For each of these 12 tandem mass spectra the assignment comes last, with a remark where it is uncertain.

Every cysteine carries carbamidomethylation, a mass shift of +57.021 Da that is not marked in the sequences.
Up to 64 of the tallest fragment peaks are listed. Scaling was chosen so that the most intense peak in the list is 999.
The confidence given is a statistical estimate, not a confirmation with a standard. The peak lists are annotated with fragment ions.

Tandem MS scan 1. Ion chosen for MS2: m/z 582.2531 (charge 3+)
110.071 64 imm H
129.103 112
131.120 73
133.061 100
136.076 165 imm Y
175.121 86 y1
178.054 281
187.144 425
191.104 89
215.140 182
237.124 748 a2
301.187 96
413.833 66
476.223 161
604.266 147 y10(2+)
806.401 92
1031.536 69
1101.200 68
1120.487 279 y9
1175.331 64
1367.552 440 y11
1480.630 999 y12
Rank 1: TYICSHCGESFLDR - fairly high

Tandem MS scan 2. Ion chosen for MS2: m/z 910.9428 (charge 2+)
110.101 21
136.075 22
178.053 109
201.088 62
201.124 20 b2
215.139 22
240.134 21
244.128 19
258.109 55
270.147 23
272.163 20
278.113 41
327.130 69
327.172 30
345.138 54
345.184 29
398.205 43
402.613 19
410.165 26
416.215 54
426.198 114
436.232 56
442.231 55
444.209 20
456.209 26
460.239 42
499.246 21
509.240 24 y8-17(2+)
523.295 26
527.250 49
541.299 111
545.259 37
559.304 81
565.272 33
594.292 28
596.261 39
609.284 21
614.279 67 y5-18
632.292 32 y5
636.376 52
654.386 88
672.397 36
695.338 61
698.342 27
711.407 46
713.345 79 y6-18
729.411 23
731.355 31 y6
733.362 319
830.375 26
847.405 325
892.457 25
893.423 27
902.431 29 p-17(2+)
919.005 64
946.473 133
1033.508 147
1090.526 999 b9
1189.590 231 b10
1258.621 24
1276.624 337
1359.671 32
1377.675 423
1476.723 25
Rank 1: LSKDDIDRM[Oxidation]VQEAER - low

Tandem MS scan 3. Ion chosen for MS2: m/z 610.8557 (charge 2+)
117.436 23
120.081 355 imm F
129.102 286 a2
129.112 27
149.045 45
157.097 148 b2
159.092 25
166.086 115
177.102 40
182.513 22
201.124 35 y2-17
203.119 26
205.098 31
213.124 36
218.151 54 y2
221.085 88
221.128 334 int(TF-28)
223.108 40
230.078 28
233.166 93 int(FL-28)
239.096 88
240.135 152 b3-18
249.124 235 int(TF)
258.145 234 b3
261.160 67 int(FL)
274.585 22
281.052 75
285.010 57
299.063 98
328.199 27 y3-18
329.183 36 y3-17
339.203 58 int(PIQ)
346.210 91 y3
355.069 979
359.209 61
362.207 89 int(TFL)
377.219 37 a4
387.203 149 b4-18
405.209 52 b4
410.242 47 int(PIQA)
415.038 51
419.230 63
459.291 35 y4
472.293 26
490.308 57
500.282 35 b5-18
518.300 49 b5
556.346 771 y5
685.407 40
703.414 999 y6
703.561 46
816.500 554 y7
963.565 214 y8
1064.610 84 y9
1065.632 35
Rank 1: GVTFLFPIQAK - high

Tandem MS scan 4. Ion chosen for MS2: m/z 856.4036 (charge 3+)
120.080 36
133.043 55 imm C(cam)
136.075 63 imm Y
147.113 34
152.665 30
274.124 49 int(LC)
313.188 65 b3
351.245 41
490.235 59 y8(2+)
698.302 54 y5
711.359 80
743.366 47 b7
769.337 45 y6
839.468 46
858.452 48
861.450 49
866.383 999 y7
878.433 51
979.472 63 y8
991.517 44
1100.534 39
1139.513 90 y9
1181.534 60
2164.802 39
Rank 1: ALQMEGLQEDSILCLPAAYCER - fairly high

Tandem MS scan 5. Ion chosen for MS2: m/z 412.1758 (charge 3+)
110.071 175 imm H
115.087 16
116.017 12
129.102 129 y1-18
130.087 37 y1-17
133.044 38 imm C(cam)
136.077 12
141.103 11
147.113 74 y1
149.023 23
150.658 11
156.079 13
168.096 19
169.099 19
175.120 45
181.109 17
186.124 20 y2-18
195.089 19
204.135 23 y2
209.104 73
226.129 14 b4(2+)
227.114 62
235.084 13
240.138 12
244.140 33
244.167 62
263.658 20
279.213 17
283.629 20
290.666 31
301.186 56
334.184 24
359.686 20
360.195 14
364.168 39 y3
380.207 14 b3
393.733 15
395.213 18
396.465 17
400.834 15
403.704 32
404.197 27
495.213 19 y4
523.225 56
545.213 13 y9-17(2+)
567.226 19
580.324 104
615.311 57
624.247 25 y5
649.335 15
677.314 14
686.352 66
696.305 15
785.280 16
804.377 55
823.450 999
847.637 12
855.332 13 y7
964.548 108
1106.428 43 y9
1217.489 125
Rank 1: KNHACEMCGK - fairly high

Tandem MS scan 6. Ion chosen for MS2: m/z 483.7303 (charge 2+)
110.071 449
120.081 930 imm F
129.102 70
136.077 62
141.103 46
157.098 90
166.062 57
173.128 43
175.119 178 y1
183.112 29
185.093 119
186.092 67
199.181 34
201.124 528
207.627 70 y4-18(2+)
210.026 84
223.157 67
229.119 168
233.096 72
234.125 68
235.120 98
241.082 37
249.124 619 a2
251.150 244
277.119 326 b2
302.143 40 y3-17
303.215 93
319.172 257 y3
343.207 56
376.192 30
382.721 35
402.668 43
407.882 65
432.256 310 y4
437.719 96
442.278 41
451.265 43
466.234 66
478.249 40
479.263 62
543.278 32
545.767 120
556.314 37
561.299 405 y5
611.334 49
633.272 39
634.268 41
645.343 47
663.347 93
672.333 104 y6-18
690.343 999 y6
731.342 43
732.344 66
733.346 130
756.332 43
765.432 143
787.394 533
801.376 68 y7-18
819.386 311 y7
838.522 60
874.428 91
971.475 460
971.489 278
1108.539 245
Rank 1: FEEELGSR - high

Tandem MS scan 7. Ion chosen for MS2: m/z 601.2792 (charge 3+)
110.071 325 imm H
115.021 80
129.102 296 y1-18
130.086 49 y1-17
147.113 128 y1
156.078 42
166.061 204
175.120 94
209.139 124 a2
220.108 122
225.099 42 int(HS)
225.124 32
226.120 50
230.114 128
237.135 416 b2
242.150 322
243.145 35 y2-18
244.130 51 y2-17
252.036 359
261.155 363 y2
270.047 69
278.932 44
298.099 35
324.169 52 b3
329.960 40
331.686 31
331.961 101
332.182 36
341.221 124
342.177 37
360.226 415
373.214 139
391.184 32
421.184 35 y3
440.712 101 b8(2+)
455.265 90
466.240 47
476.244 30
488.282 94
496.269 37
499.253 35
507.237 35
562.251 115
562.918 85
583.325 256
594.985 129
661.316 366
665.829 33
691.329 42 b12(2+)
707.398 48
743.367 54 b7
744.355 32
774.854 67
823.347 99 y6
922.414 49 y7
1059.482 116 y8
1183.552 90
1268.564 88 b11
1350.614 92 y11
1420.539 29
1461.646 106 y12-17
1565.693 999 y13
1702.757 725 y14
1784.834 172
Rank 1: VHSQGPHHVCELCNK - high

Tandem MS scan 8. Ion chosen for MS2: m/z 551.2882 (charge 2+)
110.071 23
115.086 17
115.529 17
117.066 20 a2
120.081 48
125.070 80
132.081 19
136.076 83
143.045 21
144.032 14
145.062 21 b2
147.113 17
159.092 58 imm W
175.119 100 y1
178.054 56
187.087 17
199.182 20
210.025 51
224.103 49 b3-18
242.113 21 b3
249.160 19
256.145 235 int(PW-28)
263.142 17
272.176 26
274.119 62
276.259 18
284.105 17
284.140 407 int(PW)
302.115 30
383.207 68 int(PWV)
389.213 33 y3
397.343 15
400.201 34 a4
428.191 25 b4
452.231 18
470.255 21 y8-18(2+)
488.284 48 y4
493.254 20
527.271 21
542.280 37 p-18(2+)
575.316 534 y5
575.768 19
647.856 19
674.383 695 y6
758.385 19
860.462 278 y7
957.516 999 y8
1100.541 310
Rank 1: GSPWVSVVDR - high

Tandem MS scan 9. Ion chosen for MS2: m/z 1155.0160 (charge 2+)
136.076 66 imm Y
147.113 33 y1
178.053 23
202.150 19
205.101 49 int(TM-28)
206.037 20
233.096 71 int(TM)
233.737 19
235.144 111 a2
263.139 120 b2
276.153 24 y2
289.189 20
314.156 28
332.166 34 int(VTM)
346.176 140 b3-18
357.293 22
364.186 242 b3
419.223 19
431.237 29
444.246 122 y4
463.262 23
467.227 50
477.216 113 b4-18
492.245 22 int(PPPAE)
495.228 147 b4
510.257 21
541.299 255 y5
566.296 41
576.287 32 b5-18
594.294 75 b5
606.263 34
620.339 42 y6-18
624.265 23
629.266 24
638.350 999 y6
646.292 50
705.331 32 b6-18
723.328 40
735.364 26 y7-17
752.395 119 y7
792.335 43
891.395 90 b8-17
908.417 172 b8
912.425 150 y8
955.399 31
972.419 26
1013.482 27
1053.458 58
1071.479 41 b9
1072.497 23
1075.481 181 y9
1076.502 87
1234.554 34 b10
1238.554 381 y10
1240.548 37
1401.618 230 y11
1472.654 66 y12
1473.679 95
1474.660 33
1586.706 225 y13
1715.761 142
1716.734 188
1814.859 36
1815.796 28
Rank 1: YVTMVENAYYYCNPPPAEK - high

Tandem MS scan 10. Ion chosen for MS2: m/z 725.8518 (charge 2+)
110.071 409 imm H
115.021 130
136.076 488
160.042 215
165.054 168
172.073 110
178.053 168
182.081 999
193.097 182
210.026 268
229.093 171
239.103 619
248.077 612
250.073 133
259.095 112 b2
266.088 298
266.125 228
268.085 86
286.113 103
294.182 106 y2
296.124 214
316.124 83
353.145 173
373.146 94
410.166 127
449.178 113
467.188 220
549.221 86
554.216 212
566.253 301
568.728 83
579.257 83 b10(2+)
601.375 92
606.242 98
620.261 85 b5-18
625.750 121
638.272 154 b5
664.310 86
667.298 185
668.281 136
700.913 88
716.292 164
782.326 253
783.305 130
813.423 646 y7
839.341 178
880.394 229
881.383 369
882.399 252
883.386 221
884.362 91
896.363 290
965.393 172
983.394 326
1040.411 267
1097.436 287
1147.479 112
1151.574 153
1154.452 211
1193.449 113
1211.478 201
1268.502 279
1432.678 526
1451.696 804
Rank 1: EELEHPGVEHFK - fairly high

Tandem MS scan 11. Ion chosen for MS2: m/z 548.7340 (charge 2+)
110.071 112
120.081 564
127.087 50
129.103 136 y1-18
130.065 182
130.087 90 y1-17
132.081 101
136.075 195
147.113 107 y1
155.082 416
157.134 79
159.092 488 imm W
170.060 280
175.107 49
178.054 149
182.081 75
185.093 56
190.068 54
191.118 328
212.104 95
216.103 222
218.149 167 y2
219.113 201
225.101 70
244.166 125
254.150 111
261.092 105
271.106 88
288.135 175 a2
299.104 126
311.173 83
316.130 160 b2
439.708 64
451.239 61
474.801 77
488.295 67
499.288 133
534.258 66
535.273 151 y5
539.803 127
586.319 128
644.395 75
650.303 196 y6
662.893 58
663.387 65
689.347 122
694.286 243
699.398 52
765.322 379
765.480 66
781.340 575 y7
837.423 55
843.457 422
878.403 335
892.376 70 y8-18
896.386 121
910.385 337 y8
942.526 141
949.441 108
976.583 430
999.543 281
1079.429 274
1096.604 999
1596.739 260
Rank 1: WEMDTSEAK - high

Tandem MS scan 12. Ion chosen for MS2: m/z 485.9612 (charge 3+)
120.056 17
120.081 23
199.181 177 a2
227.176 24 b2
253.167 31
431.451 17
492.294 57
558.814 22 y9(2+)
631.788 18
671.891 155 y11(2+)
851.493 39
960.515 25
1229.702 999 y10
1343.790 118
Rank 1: LLLITSRTPQWK - fairly high

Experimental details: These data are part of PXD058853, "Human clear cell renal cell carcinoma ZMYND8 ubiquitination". The origin of the sample is Homo sapiens. The study asks how the ubiquitin ligase adaptor SPOP modifies ZMYND8 in clear cell renal cell carcinoma and drives mTOR inhibitor resistance. For this dataset, tagged ZMYND8 was co-expressed with ubiquitin and SPOP in 293T cells and immunopurified (anti-HA or anti-Flag) to map ubiquitination sites. Enzyme used for proteolysis: trypsin. Analysis was carried out on LTQ Orbitrap Elite. Fragment peaks have been charge-reduced to 1+ wherever their charge could be determined.